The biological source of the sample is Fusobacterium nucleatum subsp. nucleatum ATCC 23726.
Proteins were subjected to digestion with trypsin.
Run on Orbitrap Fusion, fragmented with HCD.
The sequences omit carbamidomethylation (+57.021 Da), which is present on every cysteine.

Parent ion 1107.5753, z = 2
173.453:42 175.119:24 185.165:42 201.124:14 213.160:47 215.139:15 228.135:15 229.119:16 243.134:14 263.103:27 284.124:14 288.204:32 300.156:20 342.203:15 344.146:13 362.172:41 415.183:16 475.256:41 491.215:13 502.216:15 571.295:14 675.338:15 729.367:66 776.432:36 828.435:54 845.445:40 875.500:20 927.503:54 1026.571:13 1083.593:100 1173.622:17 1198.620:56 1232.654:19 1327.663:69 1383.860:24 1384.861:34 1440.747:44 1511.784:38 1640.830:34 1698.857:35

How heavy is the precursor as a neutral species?
It comes to 2213.136 Da, via (m/z − 1.00728) × 2.

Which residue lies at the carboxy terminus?
That is arginine (R).

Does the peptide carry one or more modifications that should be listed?
None to report.

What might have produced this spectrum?
LVFDVEALEDGVVVGTGTHTR
Probability: 99%

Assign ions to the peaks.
{"175.119": "y1", "571.295": "y5", "729.367": "y7", "828.435": "y8", "927.503": "y9", "1026.571": "y10", "1083.593": "y11", "1198.620": "y12", "1327.663": "y13", "1440.747": "y14", "1511.784": "y15", "1640.830": "y16", "213.160": "b2", "475.256": "b4", "185.165": "a2", "201.124": "int VE-CO", "215.139": "int LE-CO", "229.119": "int VE", "243.134": "int LE", "263.103": "int FD", "300.156": "int VEA", "344.146": "int DVE", "362.172": "int VFD", "415.183": "int DVEA", "491.215": "int FDVE"}

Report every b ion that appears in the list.
b2 and b4.

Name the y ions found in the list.
y1, y5, y7, y8, y9, y10, y11, y12, y13, y14, y15 and y16.

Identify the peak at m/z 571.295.
The ion at m/z 571.295 is y5, corresponding to the last 5 residues (GTHTR), charge 1+.

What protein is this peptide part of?
Fluoroacetyl-CoA-specific thioesterase-like domain-containing protein (HMPREF0397_1564, D5REC9), residues 91 to 111.